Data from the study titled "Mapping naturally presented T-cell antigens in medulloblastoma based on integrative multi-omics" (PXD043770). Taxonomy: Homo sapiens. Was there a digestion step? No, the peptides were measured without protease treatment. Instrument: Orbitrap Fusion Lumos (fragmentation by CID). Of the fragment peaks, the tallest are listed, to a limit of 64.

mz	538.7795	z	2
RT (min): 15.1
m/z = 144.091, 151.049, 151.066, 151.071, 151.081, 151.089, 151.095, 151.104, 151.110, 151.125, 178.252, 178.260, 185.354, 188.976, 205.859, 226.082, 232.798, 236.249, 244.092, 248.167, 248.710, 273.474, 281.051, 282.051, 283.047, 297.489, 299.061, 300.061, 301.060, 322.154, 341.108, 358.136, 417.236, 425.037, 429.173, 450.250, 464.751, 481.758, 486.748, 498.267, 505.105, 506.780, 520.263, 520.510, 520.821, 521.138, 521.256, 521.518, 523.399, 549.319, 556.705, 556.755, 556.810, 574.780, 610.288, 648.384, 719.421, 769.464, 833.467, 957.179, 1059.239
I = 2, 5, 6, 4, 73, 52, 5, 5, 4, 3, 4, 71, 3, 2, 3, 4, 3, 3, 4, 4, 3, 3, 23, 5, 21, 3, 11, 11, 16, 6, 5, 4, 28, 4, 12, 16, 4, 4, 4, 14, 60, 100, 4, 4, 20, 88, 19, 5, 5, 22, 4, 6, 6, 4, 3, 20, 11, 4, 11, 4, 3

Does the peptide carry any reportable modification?
Yes. Modification entry: oxidation on M9.

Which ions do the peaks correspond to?
506.780,parent-CH4SO++
417.236,y7++
549.319,y4
648.384,y5
450.250,y3
429.173,b4
833.467,y7
719.421,y6
322.154,y2
341.108,b3-NH3
769.464,y7-CH4SO
481.758,y8++
244.092,b2
226.082,b2-H2O
358.136,b3
610.288,b6-NH3

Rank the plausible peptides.
NENAVVKRM[Oxidation], 0.99

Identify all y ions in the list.
y2, y3, y4, y5, y6, y7 and y8.